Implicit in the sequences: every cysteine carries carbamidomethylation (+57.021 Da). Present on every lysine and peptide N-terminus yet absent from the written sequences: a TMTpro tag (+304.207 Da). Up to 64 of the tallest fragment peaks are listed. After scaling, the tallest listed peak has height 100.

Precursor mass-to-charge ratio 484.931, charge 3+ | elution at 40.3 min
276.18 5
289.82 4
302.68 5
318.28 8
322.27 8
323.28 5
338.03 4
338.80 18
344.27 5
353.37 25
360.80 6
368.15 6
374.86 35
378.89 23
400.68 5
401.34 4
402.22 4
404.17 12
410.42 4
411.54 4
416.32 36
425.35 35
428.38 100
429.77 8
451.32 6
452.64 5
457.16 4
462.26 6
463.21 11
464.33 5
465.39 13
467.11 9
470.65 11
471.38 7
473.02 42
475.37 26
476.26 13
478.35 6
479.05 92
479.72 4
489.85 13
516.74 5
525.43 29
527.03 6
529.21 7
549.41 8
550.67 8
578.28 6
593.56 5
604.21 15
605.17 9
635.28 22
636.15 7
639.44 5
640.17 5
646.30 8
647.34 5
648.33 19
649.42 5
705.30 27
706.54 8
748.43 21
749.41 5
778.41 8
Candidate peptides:
1) CLGLTEAQTR [99%]
Chemical formula: C54[13C]7H106N16[15N]2O20S; Calculated monoisotopic mass: 1451.7727 Da; Matched intensity: 45%; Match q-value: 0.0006; Taxon: Mus musculus
Annotated peaks:
ion	m/z
y2	276.18
y5++	302.68
y6++	353.37
b4++	374.86
y3	404.17
b5-H2O++	416.32
b5++	425.35
y4-H2O	457.16
precursor-H2O+++	479.05
b6++	489.85
b7++	525.43
b2	578.28
y5	604.21
b3	635.28
b3 isotope	636.15
y6	705.30
b4	748.43
b4 isotope	749.41

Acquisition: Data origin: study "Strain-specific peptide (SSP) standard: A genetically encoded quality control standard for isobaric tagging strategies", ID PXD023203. Taxon: Mus musculus. The sample: material: liver; mixed channels: liver from 8 mouse strains (129S1/SvImJ, A/J, C57BL/6J, CAST/EiJ, NOD/ShiLtJ, NZO/HlLtJ, PWK/PhJ, WSB/EiJ). Digestion was done with trypsin. Spectra were recorded on Orbitrap Eclipse using CID fragmentation. Expect fragment mass errors of up to 0.5 m/z.